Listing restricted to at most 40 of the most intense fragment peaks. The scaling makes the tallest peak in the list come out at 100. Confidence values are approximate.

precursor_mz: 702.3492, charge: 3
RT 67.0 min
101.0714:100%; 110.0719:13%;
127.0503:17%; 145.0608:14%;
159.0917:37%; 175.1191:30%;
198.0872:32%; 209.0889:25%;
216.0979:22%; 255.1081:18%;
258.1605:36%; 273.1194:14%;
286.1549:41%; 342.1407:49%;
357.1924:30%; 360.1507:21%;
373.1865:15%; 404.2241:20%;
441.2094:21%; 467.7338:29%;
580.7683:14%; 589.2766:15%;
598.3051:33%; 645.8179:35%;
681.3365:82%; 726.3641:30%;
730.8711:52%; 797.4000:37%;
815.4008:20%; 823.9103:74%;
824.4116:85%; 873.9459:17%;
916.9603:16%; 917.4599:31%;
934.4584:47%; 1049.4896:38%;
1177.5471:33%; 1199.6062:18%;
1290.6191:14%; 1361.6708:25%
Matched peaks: 175.1191 [y1 +R] | 404.2241 [y3 +TQ] | 598.3051 [y5 +GH] | 726.3641 [y6 +Q] | 797.4000 [y7 +A] | 934.4584 [y8 +H] | 467.7338 [y8(2+)] | 1049.4896 [y9 +D] | 1177.5471 [y10 +Q] | 589.2766 [y10(2+)] | 1290.6191 [y11 +L] | 645.8179 [y11(2+)] | 1361.6708 [y12 +A] | 681.3365 [y12(2+)] | 730.8711 [y13(2+) +V] | 823.9103 [y14(2+) +W] | 916.9603 [y16(2+) +SV] | 145.0608 [b2 +GS] | 273.1194 [b3 +Q] | 360.1507 [b4 +S] | 815.4008 [b8] | 580.7683 [y10-17(2+)] | 127.0503 [b2-18] | 255.1081 [b3-18] | 342.1407 [b4-18] | 441.2094 [b5-18] | 198.0872 [int. SQ-18] | 216.0979 [int. SQ] | 258.1605 [int. VW-28] | 286.1549 [int. VW] | 357.1924 [int. WVA] | 373.1865 [int. SVW] | 101.0714 [imm. Q] | 110.0719 [imm. H] | 159.0917 [imm. W] | 824.4116 [y14(2+) M+1] | 917.4599 [y16(2+) M+1]
Best hit: GSQSVWVALQDHAQGHTQR
Confidence: 99%
Alternative assignments: -
Molecular formula: C89H137N31O29; Calculated mass: 2104.0198 Da; Precursor mass error: +2.8 ppm; Bonds covered: 15 of 18; Source protein: PAS domain-containing protein (CHLRE_08g362100v5, A0A2K3DGM5); Organism: Chlamydomonas reinhardtii

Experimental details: The sample material stems from Chlamydomonas reinhardtii. Recorded for this sample: strain: 21gr (CC-1690, mt+); genotype: wild type; material: cilia. The protein sample was treated with trypsin for digestion. Instrument and fragmentation method: Q Exactive HF, HCD.